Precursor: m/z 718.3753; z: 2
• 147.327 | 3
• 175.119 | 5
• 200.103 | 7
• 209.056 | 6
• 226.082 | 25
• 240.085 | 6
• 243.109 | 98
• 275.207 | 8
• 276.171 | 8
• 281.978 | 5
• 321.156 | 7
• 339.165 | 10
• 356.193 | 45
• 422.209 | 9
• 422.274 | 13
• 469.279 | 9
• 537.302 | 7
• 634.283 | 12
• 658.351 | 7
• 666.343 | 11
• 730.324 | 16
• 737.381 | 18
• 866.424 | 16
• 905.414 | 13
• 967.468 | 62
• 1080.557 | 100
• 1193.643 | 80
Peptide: NQIITEAEDFKK
Est. probability: 0.99
Mods: none
Chemical formula: C63H102N16O22
Calculated monoisotopic mass: 1434.7355 Da
Error: +0.4 ppm
Intensity explained: 84%
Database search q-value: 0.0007
Observed mass: 1434.736 Da
Fragment annotation:
• 147.327 | 3 ?
• 175.119 | 5 ?
• 200.103 | 7 ?
• 209.056 | 6 ?
• 226.082 | 25 b2-NH3
• 240.085 | 6 ?
• 243.109 | 98 b2
• 275.207 | 8 y2
• 276.171 | 8 int(FK)
• 281.978 | 5 ?
• 321.156 | 7 ?
• 339.165 | 10 b3-NH3
• 356.193 | 45 b3
• 422.209 | 9 ?
• 422.274 | 13 y3
• 469.279 | 9 b4
• 537.302 | 7 y4
• 634.283 | 12 ?
• 658.351 | 7 ?
• 666.343 | 11 y5
• 730.324 | 16 ?
• 737.381 | 18 y6
• 866.424 | 16 y7
• 905.414 | 13 ?
• 967.468 | 62 y8
• 1080.557 | 100 y9
• 1193.643 | 80 y10

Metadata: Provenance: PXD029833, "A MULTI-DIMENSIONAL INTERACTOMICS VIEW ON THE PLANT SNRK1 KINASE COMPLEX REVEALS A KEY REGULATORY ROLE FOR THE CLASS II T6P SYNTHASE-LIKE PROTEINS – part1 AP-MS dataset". The sample originates from Arabidopsis thaliana. Digest: trypsin.